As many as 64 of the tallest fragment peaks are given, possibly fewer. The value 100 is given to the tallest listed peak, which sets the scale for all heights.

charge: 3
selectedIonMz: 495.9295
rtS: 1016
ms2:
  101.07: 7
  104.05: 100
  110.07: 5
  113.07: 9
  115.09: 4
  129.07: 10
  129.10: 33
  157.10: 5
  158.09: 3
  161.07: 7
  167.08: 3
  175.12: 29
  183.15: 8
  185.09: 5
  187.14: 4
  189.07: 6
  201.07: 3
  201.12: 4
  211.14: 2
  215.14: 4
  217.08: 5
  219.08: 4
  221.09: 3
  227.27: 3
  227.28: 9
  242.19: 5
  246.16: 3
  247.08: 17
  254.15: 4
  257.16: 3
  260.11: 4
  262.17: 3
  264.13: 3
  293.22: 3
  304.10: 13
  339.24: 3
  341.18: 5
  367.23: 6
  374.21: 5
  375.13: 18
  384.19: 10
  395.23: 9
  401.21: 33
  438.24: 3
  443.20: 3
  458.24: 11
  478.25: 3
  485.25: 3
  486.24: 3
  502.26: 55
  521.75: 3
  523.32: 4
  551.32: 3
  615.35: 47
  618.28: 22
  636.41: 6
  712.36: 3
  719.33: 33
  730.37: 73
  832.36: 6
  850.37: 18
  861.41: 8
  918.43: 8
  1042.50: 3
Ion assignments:
175.12	y1
246.16	y2
374.21	y3
618.28	y5
719.33	y6
850.37	y7
458.24	y12+++
242.19	b2
339.24	b3
523.32	b5
262.17	b5++
636.41	b6
158.09	y1-NH3
485.25	y4-H2O
832.36	y7-H2O
1042.50	y9-H2O
521.75	y9-H2O++
395.23	PSPI internal
101.07	immonium Q
104.05	immonium M
Proposed sequence: LKPSPIMTDEQAR [almost certain, 99%]
Calculated monoisotopic mass: 1484.7657 Da
Intensity explained: 38%
Bond coverage: 10 of 12
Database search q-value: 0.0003
Measured neutral mass: 1484.767 Da

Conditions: Digest: trypsin. Which fragmentation method? HCD.